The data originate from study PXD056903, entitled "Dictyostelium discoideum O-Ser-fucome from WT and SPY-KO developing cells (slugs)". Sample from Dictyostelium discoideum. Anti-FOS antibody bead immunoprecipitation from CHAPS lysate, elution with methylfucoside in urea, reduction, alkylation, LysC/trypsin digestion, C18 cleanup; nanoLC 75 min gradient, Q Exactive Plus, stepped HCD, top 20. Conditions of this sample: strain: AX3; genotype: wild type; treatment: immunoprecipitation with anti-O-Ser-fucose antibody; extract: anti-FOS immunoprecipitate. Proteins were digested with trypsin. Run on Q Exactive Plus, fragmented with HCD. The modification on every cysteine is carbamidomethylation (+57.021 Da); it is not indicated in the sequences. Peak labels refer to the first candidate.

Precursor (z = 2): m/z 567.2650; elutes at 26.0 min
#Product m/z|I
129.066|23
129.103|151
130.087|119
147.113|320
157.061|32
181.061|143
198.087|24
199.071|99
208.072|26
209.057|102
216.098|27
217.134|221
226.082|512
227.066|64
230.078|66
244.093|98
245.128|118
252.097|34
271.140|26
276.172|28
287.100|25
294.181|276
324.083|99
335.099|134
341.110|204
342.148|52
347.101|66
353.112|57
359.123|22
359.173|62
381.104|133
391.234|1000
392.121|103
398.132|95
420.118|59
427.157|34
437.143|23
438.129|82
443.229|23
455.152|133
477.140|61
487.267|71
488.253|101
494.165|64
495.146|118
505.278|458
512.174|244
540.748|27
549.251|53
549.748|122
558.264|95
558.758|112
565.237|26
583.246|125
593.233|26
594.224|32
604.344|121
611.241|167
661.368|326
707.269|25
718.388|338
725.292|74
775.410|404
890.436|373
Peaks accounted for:
* 147.113 = y1
* 294.181 = y2
* 391.234 = y3
* 505.278 = y4
* 604.344 = y5
* 661.368 = y6
* 718.388 = y7
* 775.410 = y8
* 890.436 = y9
* 244.093 = b2
* 359.123 = b3
* 129.103 = y1-H2O
* 130.087 = y1-NH3
* 276.172 = y2-H2O
* 487.267 = y4-H2O
* 488.253 = y4-NH3
* 226.082 = b2-H2O
* 227.066 = b2-NH3
* 341.110 = b3-H2O
* 398.132 = b4-H2O
* 455.152 = b5-H2O
* 512.174 = b6-H2O
* 611.241 = b7-H2O
* 725.292 = b8-H2O
* 216.098 = a2
* 558.264 = precursor-H2O^2+
* 217.134 = internal PF-CO
* 230.078 = internal ND
* 245.128 = internal PF
* 271.140 = internal GVN
* 287.100 = internal NDG
* 359.173 = internal NPF
Best hit: ENDGGGVNPFK (confidence 99%)
Mods: none
Formula: C48H72N14O18
Theoretical neutral mass: 1132.5149 Da
Share of listed intensity explained: 75%
Protein match: Nuclear pore complex protein DDB_G0274915 (DDB_G0274915, Q555D2)
Residues: 630-640
Precursor neutral mass: 1132.515 Da
Residues whose order the peaks leave open: E1-N2